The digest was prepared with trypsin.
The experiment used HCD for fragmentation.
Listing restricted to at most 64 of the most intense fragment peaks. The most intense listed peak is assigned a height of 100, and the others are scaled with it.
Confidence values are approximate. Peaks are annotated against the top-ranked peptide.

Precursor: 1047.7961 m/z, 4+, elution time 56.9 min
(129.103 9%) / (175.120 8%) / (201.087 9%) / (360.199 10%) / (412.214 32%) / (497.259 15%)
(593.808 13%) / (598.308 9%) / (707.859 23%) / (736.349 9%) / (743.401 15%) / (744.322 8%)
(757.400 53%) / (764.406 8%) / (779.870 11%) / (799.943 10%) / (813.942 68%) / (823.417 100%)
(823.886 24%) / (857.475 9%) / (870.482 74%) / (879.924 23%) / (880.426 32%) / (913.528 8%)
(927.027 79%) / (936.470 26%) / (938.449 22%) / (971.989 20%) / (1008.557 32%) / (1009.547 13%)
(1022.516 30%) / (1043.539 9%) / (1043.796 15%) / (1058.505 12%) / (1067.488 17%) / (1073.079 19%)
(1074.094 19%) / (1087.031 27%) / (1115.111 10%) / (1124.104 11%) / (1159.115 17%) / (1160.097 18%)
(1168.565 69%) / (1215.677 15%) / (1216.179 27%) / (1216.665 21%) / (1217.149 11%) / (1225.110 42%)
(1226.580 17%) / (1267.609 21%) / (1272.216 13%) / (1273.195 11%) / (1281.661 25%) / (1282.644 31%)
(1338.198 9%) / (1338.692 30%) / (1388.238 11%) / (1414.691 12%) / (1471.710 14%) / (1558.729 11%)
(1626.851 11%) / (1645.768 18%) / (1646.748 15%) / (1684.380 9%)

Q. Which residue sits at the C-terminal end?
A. It is arginine (R).

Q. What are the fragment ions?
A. 175.120 -> y(1)+, 201.087 -> b(2)+, 360.199 -> y(3)+, 412.214 -> y(7)++, 497.259 -> y(4)+, 593.808 -> b(11)++, 598.308 -> y(5)+, 707.859 -> b(13)++, 736.349 -> y(13)++, 744.322 -> b(7)+, 757.400 -> b(14)++, 779.870 -> y(14)++, 813.942 -> b(15)++, 823.417 -> y(7)+, 870.482 -> b(16)++, 879.924 -> y(16)++, 880.426 -> y(16)++ 13C, 927.027 -> b(17)++, 936.470 -> y(17)++, 938.449 -> y(8)+, 971.989 -> y(18)++, 1008.557 -> b(18)++, 1022.516 -> y(19)++, 1043.539 -> prec-NH3++++, 1043.796 -> prec-NH3++++ 13C, 1058.505 -> b(10)+, 1067.488 -> y(9)+, 1073.079 -> b(19)++, 1087.031 -> y(20)++, 1159.115 -> b(21)++, 1168.565 -> y(21)++, 1215.677 -> b(22)++, 1216.179 -> b(22)++ 13C, 1225.110 -> y(22)++, 1267.609 -> y(11)+, 1272.216 -> b(23)++, 1281.661 -> y(23)++, 1338.198 -> y(24)++, 1338.692 -> b(37)+++, 1471.710 -> y(13)+, 1558.729 -> y(14)+, 1626.851 -> b(15)+, 1645.768 -> y(15)+

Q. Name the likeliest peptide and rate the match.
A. AEADKNDKSVKDLVILLYETALLSSGFSLEDPQTHANR
P(correct): 0.99